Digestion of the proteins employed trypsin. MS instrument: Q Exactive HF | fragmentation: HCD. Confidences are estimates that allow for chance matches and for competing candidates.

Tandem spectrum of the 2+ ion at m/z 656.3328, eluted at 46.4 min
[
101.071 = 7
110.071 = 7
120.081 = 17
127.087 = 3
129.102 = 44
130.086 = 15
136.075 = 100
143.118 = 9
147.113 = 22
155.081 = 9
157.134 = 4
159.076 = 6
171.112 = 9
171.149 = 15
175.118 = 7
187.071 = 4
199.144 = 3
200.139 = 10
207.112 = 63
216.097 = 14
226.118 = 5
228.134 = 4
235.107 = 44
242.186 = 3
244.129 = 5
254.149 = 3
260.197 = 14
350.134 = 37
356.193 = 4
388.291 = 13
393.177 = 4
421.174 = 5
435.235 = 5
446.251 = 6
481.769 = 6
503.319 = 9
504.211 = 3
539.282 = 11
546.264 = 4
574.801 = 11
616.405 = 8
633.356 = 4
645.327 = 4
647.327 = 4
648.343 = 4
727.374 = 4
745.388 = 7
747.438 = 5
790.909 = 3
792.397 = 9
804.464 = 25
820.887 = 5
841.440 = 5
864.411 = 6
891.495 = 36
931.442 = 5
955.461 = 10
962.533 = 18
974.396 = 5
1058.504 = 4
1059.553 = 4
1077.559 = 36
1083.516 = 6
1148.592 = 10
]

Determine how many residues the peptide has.
12 residues.

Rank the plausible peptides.
YADASGMLDKLK
Match probability: 0.99

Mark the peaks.
147.113 → y1
260.197 → y2
388.291 → y3
503.319 → y4
616.405 → y5
747.438 → y6
804.464 → y7
891.495 → y8
446.251 → y8(2+)
962.533 → y9
481.769 → y9(2+)
1077.559 → y10
539.282 → y10(2+)
1148.592 → y11
574.801 → y11(2+)
235.107 → b2
350.134 → b3
421.174 → b4
129.102 → y1-H2O
130.086 → y1-NH3
242.186 → y2-H2O
1059.553 → y10-H2O
207.112 → a2
393.177 → a4
647.327 → parent-H2O(2+)
159.076 → int AS
187.071 → int AD
216.097 → int ASG
244.129 → int DK
136.075 → immonium Y

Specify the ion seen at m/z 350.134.
That peak, m/z 350.134, is b3: the first 3 residues (YAD), charge 1+.

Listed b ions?
b2, b3 and b4.

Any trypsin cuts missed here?
Cleavage was missed after K10, for a total of 1.

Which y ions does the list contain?
y1, y2, y3, y4, y5, y6, y7, y8, y9, y10 and y11.